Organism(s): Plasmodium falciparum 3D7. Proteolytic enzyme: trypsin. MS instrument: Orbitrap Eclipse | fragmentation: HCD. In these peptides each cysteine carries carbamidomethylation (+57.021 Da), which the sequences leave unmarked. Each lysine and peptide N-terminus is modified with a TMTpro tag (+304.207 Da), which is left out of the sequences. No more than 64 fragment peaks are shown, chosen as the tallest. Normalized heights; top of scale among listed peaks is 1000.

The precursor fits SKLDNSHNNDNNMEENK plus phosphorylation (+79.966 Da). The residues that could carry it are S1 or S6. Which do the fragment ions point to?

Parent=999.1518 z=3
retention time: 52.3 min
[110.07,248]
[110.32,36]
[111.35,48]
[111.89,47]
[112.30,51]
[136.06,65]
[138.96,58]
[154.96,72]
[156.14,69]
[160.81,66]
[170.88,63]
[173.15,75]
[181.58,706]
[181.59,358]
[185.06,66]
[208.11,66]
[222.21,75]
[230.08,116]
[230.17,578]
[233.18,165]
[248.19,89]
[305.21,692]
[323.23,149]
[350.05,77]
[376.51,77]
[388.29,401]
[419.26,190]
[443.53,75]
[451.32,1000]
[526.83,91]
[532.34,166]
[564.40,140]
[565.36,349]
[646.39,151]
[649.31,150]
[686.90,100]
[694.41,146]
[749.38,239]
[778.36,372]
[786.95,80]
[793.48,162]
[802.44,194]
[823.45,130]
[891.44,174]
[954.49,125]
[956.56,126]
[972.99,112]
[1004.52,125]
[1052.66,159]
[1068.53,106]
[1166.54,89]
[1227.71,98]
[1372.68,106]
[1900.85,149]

It is on S6, making the peptide SKLDNS[Phospho]HNNDNNMEENK. For b4++ at 526.83 and b4 at 1052.66, S6 gives a match and placement on S1 gives none.

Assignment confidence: 0.99
Fragment ions: y1 at 451.32, y2 at 565.36, y3 at 694.41, y4 at 823.45, y5 at 954.49, y6 at 1068.53, b4 at 1052.66, b4++ at 526.83, b7-H3PO4++ at 686.90, imm(H) at 110.07, cleaved tag at 305.21